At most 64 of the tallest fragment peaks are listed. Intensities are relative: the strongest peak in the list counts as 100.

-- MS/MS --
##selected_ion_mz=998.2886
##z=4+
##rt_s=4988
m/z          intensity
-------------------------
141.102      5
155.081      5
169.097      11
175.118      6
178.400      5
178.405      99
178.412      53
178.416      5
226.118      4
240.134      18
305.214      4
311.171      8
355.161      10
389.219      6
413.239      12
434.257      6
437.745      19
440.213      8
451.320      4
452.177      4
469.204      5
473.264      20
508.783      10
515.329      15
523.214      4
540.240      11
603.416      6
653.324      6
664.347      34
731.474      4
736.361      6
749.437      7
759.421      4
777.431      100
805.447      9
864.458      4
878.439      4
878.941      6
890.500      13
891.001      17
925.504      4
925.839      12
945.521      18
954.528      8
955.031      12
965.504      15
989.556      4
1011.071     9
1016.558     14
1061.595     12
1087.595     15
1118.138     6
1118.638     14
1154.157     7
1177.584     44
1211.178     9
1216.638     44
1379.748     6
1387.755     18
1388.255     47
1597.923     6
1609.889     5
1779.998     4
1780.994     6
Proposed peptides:
* (+304.21)-ETELPAAAEPGAENALTLQGLK(+304.21)PDTAYDLQVR [99%]
Mods: a TMTpro tag on the N-terminus and a TMTpro tag on K22
Formula: C163[13C]14H287N41[15N]4O58
Intensity explained: 68%
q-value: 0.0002
Neutral mass: 3989.125 Da
Order not fixed by the main ion series: T2-E3, P5-A6, P10-A15, G20-L21, P23-D24, A26-D28, L29-V31
Peak labels: 141.102 = int. PA-CO, 155.081 = int. PG, 169.097 = int. PA, 175.118 = y1+, 226.118 = int. PGA, 240.134 = int. PAA, 305.214 = tag ion, 311.171 = int. PAAA, 355.161 = int. AEPG, 434.257 = b1+, 440.213 = int. PAAAE, 469.204 = int. PGAEN, 515.329 = y4+, 540.240 = int. PGAENA, 603.416 = int. GLK(+304.21), 664.347 = b3+, 731.474 = int. QGLK(+304.21), 749.437 = a4+, 759.421 = b4-H2O+, 777.431 = b4+, 805.447 = y11++, 864.458 = y7+, 890.500 = y13++, 891.001 = y13++ 13C, 925.504 = y23+++, 925.839 = y23+++ 13C, 945.521 = b6+, 954.528 = y14++, 955.031 = y14++ 13C, 965.504 = y8+, 1011.071 = y15++, 1016.558 = b7+, 1061.595 = y16++, 1087.595 = b8+, 1118.138 = y17++, 1118.638 = y17++ 13C, 1177.584 = y10+, 1216.638 = b9+, 1387.755 = y23++, 1388.255 = y23++ 13C, 1609.889 = y11+, 1779.998 = y13+, 1780.994 = y13+ 13C

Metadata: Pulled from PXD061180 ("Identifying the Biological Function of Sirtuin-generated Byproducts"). The sample was sourced from Homo sapiens. Recorded for this sample: strain: HCT116; material: cell lysate; extract: soluble fraction after 48-58 °C heat gradient; multiplexed treatments: water control, O-acetyl-ADP-ribose, ADP-ribose, nicotinamide, NAD, AMP (1 mM each). The peptides result from digestion with trypsin. MS2 spectra: HCD, acquired on Orbitrap Fusion Lumos.